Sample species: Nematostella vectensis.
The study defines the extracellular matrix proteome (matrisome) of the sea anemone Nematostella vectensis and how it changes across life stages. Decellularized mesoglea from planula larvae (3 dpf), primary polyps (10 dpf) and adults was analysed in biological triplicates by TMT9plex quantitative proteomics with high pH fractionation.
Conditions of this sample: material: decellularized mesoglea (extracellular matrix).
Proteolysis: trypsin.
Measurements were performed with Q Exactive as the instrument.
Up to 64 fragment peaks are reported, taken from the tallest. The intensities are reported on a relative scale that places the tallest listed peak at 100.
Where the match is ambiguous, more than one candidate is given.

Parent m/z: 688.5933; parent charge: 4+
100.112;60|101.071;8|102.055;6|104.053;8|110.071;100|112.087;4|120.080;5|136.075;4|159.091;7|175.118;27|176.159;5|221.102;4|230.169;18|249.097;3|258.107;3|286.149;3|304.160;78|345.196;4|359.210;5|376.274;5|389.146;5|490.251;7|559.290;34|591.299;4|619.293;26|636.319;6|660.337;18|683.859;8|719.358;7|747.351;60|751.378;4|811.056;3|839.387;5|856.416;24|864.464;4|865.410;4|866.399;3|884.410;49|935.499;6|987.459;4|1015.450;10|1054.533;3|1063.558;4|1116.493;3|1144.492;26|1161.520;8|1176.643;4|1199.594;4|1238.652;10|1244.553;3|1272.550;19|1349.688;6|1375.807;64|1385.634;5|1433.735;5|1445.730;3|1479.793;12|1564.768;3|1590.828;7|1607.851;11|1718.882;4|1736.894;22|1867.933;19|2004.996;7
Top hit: [TMT6plex]-EMEQHMEQLQALK[TMT6plex]DYDER, probability 99%
Chemical formula: C111[13C]8H189N29[15N]2O39S2
Calculated mass: 2750.3409 Da
Precursor error: +1.1 ppm
Explained intensity: 70%
Bond coverage: 13 of 17
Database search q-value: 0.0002
Source protein: Guanylate-binding protein (NEMVEDRAFT_v1g200212, A7RPM0)
Species: Nematostella vectensis
Precursor neutral mass: 2750.344 Da
Residues whose order the peaks leave open: A11-L12, K13-D16
Marked peaks: 101.07: imm. Q | 102.06: imm. E | 104.05: imm. M | 110.07: imm. H | 112.09: imm. R-NH3 | 136.08: imm. Y | 175.12: y1 | 230.17: whole tag | 258.11: int. EQ | 286.15: y2-H2O | 304.16: y2 | 359.21: b1 | 389.15: int. MEQ | 490.25: b2 | 591.30: a3 | 619.29: b3 | 683.86: y9²⁺ | 719.36: a4 | 747.35: b4 | 751.38: int. K[TMT6plex]DYD | 856.42: a5 | 866.40: b5-H2O | 884.41: b5 | 987.46: a6 | 1015.45: b6 | 1054.53: y6 | 1116.49: a7 | 1144.49: b7 | 1238.65: y8 | 1244.55: a8 | 1272.55: b8 | 1349.69: y9-NH3 | 1385.63: b9 | 1479.79: y10 | 1590.83: y11-NH3 | 1607.85: y11 | 1718.88: y12-H2O | 1736.89: y12 | 1867.93: y13 | 2005.00: y14